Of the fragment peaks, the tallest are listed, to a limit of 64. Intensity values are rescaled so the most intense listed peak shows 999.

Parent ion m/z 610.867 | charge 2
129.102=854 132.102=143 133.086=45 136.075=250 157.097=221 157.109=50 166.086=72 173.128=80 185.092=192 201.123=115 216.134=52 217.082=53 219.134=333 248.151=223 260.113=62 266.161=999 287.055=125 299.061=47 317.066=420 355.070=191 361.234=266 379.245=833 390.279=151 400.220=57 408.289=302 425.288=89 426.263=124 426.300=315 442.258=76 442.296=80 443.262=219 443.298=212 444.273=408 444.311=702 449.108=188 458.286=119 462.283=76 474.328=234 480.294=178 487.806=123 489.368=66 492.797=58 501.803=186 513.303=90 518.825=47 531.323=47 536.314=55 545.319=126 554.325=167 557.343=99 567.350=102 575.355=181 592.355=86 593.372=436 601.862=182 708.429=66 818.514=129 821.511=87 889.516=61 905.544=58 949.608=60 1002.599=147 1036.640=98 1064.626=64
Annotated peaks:
132.102 → y1
219.134 → y2
708.429 → y6
821.511 → y7
949.608 → y8
1036.640 → y9
518.825 → y9++
567.350 → y10++
185.092 → b2
400.220 → b4
513.303 → b5
889.516 → b8
1002.599 → b9
501.803 → b9++
545.319 → b10++
201.123 → y2-H2O
248.151 → b5-H2O++
492.797 → b9-H2O++
536.314 → b10-H2O++
157.097 → a2
601.862 → precursor-H2O++
Interpretation: SPSKIKTFLSL - 0.99
Modifications: none | Elemental formula: C57H97N13O16 | Calculated monoisotopic mass: 1219.7176 Da | Explained intensity: 22% | Backbone bonds with an ion: 8 of 10 | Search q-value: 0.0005 | Measured neutral mass: 1219.719 Da | Stretches of unproven order: K6-F8

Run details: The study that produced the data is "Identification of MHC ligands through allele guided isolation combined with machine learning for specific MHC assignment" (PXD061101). Species: Homo sapiens. W6/32 immunoprecipitation of MHC class I from CHAPS lysates, TFA elution, split onto C18 Sep-Pak with 5/20/35/50% ACN or sequential elution, C18 desalting; nanoLC (EASY-nLC 1200, C18-AQ, 44 min) on Orbitrap Exploris 480 / Q Exactive, DDA. Keep in mind that nobody digested this sample with a protease before measuring it. Spectra were acquired by HCD fragmentation.